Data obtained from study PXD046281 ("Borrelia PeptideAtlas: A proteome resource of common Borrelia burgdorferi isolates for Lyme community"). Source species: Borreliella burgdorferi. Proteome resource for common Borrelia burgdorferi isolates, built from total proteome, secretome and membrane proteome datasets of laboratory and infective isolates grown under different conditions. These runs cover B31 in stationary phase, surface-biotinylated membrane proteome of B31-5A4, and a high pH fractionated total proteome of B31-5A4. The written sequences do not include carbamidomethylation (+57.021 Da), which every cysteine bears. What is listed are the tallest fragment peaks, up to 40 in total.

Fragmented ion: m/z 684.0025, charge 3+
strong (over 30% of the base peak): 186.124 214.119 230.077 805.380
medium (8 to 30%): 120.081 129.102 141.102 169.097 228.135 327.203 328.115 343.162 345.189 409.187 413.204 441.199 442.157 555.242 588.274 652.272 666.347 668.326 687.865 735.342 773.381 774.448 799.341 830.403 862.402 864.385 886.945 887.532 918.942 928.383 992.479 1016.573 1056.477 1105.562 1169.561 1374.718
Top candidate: NVINPDDIIKEFGADSM(ox)R
Match probability: 0.99
Chemical formula: C87H140N24O31S
Calculated mass: 2048.9837 Da
Precursor mass error: +1.0 ppm
Explained intensity: 73%
Peak assignments:
immonium F: 120.08
a2: 186.12
b2: 214.12
int. IN: 228.14
b3: 327.20
int. PDD: 328.12
y3-64: 345.19
y3: 409.19
int. PDDI: 441.20
int. NPDD: 442.16
y6-64: 588.27
y6: 652.27
y7-64: 735.34
y14-64^2: 773.38
y7: 799.34
y14^2: 805.38
y15-64^2: 830.40
y15^2: 862.40
y8-64: 864.39
y16-64^2: 886.95
y16^2: 918.94
y8: 928.38
y9-64: 992.48
y9: 1056.48
y10-64: 1105.56
y10: 1169.56